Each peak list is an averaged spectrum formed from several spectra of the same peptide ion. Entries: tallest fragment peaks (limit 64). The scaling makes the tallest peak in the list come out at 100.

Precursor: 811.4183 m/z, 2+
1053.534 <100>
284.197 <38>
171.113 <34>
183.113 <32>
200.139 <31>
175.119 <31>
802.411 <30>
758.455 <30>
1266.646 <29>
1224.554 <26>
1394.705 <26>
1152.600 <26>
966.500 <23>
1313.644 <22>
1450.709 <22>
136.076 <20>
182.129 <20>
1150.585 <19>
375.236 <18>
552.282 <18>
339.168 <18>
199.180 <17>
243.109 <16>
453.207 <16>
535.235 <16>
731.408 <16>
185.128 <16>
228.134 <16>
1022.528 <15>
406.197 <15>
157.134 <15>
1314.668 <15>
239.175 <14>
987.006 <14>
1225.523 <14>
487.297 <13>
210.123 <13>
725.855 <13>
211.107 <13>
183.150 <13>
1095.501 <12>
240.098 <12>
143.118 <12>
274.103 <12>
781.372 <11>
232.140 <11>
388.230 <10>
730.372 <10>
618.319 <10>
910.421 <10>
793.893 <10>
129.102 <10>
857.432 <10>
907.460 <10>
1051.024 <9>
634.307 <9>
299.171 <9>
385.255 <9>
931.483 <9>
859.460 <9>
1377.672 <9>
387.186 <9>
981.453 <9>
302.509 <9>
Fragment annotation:
- 175.12: y1 +R
- 388.23: y3 +NV
- 487.30: y4 +V
- 758.46: y7 +GTI
- 966.50: y8 +Y[+44.9851]
- 1053.53: y9 +S
- 1152.60: y10 +V
- 1266.65: y11 +N
- 1394.71: y12 +Q
- 228.13: b2 +QV
- 1377.67: y12-NH3
- 210.12: b2-H2O
- 211.11: b2-NH3
- 339.17: b3-NH3
- 453.21: b4-NH3
- 552.28: b5-NH3
- 200.14: a2
- 802.41: prec-H2O^2
- 243.11: QN internal
- 136.08: imm Y
Hits:
  QVQNVSY[+44.9851]GTIVNVR - 0.99
Modified residues: nitration on Y7; Theoretical neutral mass: 1620.8220 Da; Bonds covered: 9 of 13; Residues the ladder does not order: Q1-V2, G8-I10, N12-V13

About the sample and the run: Sample organism: Escherichia coli. Fragmentation method: HCD.